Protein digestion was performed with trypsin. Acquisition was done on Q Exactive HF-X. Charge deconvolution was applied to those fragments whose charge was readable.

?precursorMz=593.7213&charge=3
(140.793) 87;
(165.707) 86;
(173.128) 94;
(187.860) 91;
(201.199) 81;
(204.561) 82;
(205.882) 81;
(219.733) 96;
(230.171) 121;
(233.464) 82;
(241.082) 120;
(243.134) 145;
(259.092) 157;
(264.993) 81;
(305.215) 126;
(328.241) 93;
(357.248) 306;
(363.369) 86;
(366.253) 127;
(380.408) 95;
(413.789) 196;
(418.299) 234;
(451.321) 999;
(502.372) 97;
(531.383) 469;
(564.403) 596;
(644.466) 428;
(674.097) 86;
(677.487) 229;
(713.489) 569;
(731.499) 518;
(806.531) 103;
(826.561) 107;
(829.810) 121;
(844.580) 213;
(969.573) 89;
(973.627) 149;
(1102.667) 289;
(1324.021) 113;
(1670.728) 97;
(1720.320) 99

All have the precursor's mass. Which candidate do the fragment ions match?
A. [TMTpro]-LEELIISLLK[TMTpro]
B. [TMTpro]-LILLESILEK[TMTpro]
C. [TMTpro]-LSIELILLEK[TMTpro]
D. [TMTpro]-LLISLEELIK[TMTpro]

Option D.

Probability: 99%
Interpreted peaks:
- y1, 451.32
- y2, 564.40
- b4-H2O, 713.49
- b4, 731.50
- b2, 531.38
- b3, 644.47
- b7, 1102.67
- b1, 418.30
- y3, 677.49
- b5, 844.58
- internal-EE, 259.09
- b6, 973.63
- internal-LE, 243.13
- whole tag, 305.22
- internal-EE-H2O, 241.08
- y4, 806.53